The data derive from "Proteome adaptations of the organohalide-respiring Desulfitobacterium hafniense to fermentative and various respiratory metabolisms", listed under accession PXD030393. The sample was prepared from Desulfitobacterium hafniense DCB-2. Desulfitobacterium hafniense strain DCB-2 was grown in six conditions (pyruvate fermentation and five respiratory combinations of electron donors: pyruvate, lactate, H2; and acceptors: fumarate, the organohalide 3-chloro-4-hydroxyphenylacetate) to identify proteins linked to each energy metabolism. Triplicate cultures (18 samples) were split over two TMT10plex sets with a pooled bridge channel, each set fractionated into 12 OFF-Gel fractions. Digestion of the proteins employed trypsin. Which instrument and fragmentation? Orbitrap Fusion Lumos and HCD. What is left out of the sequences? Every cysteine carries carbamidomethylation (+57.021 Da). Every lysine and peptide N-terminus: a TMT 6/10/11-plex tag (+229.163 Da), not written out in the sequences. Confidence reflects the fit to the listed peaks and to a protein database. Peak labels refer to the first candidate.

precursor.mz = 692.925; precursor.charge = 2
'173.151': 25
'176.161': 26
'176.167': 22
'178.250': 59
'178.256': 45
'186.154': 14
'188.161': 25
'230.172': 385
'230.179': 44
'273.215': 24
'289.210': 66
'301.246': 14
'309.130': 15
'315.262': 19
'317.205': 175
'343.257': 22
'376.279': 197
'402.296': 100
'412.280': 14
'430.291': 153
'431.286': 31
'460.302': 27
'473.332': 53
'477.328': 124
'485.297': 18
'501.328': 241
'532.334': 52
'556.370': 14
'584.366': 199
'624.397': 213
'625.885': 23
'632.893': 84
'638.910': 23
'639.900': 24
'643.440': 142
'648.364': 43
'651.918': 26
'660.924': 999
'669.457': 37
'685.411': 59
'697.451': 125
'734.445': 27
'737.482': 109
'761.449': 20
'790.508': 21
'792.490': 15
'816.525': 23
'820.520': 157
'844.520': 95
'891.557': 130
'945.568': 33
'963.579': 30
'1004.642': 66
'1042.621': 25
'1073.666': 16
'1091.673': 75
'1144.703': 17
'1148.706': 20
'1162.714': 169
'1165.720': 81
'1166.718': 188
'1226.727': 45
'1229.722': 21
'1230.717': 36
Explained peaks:
* 230.172 = tag ion
* 289.210 = a1
* 317.205 = b1
* 376.279 = y1
* 402.296 = a2
* 412.280 = b2-H2O
* 430.291 = b2
* 460.302 = y2-NH3
* 473.332 = a3
* 477.328 = y2
* 501.328 = b3
* 584.366 = b4-CH4SO
* 624.397 = y3
* 648.364 = b4
* 660.924 = precursor-CH4SO(2+)
* 697.451 = b5-CH4SO
* 737.482 = y4
* 761.449 = b5
* 820.520 = y5-CH4SO
* 844.520 = b6-CH4SO
* 891.557 = y6-CH4SO
* 945.568 = b7-CH4SO
* 1004.642 = y7-CH4SO
Proposed peptides:
- SLAM[Oxidation]IFTK (confident)
Modifications: oxidation on M4
Molecular formula: C58[13C]8H111N11[15N]2O16S
Backbone bonds with an ion: 7 of 7
Protein: Ornithine carbamoyltransferase (Dhaf_0794, B8FWX1)
Protein positions: 52-59
Taxon: Desulfitobacterium hafniense
Neutral mass: 1383.835 Da
Order not fixed by the main ion series: none